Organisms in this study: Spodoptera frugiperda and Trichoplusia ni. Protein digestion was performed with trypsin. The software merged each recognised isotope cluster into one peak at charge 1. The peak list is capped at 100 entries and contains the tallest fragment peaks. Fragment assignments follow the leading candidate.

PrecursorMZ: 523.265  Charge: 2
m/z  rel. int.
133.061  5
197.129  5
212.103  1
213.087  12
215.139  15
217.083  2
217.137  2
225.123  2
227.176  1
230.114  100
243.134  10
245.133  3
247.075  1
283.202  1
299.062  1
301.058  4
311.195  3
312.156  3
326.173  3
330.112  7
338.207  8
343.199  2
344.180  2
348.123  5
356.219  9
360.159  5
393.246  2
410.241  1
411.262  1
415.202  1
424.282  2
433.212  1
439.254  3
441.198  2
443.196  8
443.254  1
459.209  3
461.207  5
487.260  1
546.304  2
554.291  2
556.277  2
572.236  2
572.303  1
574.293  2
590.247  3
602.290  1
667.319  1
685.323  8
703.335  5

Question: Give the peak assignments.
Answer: y2 = 230.114; a2 = 215.139; y2-NH3 = 213.087; b2 = 243.134; b3 = 356.219; b3-H2O = 338.207; b6-H2O = 685.323; int. MDT-H2O = 330.112; y1 = 133.061; b6 = 703.335; int. MDT = 348.123; int. LMDT = 461.207; int. LMD = 360.159; y3-NH3 = 326.173; int. LM = 245.133; int. DT = 217.083; a5 = 574.293; int. LM-CO = 217.137; b2-H2O = 225.123; y3 = 343.199; b4 = 487.260; int. MD = 247.075; b5 = 602.290; y2-H2O = 212.103; int. IL = 227.176

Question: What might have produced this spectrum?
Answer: EILMDTLPN (very high)

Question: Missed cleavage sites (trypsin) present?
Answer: Missed cleavages: none.

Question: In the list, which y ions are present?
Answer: y1, y2 and y3.